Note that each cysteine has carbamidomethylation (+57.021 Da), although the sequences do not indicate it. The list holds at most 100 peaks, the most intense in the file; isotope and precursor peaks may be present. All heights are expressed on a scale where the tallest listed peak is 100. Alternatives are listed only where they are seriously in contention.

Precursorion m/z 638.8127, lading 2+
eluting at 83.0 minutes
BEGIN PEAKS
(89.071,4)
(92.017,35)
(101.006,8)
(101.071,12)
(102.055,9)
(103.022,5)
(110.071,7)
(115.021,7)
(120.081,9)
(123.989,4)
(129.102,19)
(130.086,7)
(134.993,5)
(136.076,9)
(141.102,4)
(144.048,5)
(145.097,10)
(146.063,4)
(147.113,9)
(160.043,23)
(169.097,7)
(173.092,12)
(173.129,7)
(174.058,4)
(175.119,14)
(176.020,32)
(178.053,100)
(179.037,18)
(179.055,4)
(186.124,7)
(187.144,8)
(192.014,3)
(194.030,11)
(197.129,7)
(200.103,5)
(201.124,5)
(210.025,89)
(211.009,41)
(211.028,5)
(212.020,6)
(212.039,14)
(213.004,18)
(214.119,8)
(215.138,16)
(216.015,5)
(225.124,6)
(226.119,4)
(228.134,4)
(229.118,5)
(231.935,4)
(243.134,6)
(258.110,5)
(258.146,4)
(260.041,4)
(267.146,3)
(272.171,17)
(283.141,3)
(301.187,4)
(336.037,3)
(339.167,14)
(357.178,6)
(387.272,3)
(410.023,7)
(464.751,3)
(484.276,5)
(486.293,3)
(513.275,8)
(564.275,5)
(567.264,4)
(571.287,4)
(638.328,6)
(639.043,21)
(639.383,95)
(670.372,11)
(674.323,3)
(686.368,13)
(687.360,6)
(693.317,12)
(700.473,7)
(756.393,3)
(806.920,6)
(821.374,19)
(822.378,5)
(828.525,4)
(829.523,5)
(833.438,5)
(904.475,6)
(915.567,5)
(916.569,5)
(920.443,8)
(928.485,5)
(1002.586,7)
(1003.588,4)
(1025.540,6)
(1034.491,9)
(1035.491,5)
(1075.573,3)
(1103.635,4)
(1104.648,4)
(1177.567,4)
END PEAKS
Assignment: ELNVQEYEPR
How sure: 99%
Modifications: none | Formula: C55H85N15O20 | Calculated monoisotopic mass: 1275.6095 Da | Mass error: +1.0 ppm | Share of listed intensity explained: 16% | Bond coverage: 7 of 9 | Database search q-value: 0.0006 | Taxon: Drosophila melanogaster | Measured neutral mass: 1275.611 Da | Order taken from the database: E1-L2, Y7-E8
Fragment matches:
101.071	imm Q
102.055	a1
136.076	imm Y
175.119	y1
215.138	a2
225.124	b2-H2O
243.134	b2
272.171	y2
339.167	b3-H2O
357.178	b3
564.275	y4
693.317	y5
821.374	y6
822.378	y6 iso1
920.443	y7
1034.491	y8
1035.491	y8 iso1

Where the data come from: Source organism: Drosophila melanogaster. The study maps in vivo protein partners of Dicer-2 in adult fruit flies by anti-GFP immunoprecipitation and mass spectrometry. Dicer-2 null flies complemented with wild-type, helicase-mutant or RNase III-mutant GFP::Dicer-2 were compared with control lines (wild-type and GFP-expressing) after mock (TRIS) or Drosophila C virus injection, in triplicate. Peptides were generated by digestion with trypsin. The mass spectrometer used for acquisition was Q Exactive.